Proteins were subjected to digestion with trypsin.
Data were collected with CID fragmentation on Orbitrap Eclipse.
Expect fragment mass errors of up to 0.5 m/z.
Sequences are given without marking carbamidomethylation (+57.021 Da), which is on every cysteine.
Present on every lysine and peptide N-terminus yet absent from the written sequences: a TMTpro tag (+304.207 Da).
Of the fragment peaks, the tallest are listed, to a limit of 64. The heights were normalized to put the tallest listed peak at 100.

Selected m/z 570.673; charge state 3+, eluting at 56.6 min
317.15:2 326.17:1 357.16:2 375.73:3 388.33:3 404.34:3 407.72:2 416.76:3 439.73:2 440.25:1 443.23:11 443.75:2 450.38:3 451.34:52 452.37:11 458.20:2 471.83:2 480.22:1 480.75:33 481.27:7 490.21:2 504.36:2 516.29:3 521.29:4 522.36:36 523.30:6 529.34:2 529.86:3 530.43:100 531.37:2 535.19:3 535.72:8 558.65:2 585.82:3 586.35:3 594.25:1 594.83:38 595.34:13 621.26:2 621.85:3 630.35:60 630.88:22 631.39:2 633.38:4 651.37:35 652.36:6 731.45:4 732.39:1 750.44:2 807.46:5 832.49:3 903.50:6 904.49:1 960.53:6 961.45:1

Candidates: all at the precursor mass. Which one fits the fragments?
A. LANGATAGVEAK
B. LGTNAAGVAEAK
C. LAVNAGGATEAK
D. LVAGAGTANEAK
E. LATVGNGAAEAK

Answer: A, LANGATAGVEAK.

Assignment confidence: confident, 99%
Labelled peaks:
375.73 y4++
404.34 y5++
416.76 b6++
439.73 y6++
443.23 b7-H2O++
451.34 y1+
480.75 b8++
521.29 b9-H2O++
522.36 y2+
523.30 y2+ isotope
530.43 b9++
585.82 b10-H2O++
594.83 b10++
630.35 b11++
633.38 y3-H2O+
651.37 y3+
652.36 y3+ isotope
731.45 b5+
732.39 b5+ isotope
750.44 y4+
807.46 y5+
832.49 b6+
903.50 b7+
904.49 b7+ isotope
960.53 b8+
961.45 b8+ isotope